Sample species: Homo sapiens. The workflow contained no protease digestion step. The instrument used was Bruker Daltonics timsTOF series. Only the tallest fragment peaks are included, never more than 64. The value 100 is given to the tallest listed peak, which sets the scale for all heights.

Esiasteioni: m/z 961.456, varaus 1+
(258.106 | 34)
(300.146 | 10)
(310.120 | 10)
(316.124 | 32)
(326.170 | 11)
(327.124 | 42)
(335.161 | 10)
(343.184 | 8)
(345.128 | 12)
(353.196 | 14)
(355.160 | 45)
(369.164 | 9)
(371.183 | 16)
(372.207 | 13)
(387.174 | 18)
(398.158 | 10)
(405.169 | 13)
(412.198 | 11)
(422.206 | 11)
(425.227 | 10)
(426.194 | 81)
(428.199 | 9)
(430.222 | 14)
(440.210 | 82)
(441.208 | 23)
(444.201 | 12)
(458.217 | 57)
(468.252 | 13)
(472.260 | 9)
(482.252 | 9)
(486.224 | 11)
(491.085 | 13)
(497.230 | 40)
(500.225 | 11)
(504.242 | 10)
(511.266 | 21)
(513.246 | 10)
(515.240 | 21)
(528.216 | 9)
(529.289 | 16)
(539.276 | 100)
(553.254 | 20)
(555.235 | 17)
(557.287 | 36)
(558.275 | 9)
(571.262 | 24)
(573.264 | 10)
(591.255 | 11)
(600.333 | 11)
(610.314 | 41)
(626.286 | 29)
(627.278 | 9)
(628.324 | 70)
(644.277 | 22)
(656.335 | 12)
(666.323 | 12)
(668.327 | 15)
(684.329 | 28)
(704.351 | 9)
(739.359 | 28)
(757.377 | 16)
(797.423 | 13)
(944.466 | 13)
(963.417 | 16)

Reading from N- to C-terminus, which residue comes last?
Tryptophan, written W.

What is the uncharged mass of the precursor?
960.449 Da, the result of (m/z minus 1.00728) times 1.

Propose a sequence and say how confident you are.
DAALSVAEW
Confidence in the match: 99%
Competing matches: n/a

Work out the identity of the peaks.
539.276 b6-H2O, 440.210 b5-H2O, 628.324 b7, 458.217 b5, 610.314 b7-H2O, 557.287 b6, 258.106 b3, 316.124 y2-H2O, 739.359 b8-H2O, 441.208 b5-H2O M+1, 371.183 b4, 757.377 b8, 529.289 a6, 430.222 a5, 405.169 y3, 486.224 y4-H2O, 600.333 a7, 591.255 y5, 573.264 y5-H2O, 300.146 int(VAE), 504.242 y4, 704.351 y6

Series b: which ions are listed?
b3, b4, b5, b6, b7 and b8.

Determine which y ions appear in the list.
y3, y4, y5 and y6.

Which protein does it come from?
Arf-GAP with Rho-GAP domain, ANK repeat and PH domain-containing protein 1 (ARAP1, Q96P48), residues 6 to 14.

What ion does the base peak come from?
m/z 539.276 is identified as b6-H2O, representing the first 6 residues (DAALSV), charge 1+ after loss of water.